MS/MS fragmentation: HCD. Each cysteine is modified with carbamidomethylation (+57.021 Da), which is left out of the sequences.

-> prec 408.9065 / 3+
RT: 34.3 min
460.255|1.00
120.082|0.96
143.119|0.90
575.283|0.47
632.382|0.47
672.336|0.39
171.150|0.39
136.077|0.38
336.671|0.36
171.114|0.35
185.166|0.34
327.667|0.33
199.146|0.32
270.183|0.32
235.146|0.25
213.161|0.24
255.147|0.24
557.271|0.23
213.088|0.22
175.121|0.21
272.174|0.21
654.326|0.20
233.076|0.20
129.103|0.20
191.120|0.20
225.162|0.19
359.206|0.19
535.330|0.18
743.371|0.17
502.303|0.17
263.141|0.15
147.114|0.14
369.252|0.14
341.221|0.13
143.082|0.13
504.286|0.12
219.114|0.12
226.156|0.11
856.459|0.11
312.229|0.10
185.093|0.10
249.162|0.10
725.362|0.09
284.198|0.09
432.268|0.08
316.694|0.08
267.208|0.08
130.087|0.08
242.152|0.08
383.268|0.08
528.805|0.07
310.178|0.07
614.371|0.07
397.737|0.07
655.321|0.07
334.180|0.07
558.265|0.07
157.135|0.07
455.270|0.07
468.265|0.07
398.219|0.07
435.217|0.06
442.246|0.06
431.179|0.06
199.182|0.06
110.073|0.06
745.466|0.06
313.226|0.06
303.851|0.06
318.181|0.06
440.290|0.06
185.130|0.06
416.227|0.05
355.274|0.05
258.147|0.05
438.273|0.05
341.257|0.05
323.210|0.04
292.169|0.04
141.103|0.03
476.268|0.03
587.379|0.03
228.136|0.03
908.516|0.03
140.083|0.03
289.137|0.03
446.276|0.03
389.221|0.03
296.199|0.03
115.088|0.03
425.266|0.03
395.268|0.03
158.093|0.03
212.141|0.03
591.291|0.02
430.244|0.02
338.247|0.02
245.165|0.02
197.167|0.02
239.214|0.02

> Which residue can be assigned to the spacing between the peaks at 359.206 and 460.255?
Gap: 101.049 | Match: threonine (T) | Residue mass: 101.048

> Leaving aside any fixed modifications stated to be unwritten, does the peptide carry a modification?
No reportable modification.

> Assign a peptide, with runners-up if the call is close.
GLVVIAPDTSPR (firm, 99%)

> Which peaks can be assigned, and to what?
143.119 → a2
157.135 → IA-28 internal
158.093 → y1-17
171.114 → b2
171.150 → VV-28 internal
175.121 → y1
185.093 → SP internal
185.130 → IA internal
185.166 → LV-28 internal
199.146 → VV internal
213.088 → PD internal
213.161 → LV internal
255.147 → y2-17
270.183 → b3
272.174 → y2
284.198 → VIA internal
312.229 → LVV internal
327.667 → y6-18^2
336.671 → y6^2
341.257 → a4
359.206 → y3
369.252 → b4
383.268 → VVIA internal
442.246 → y4-18
460.255 → y4
557.271 → y5-18
575.283 → y5
654.326 → y6-18
672.336 → y6
725.362 → y7-18
743.371 → y7
856.459 → y8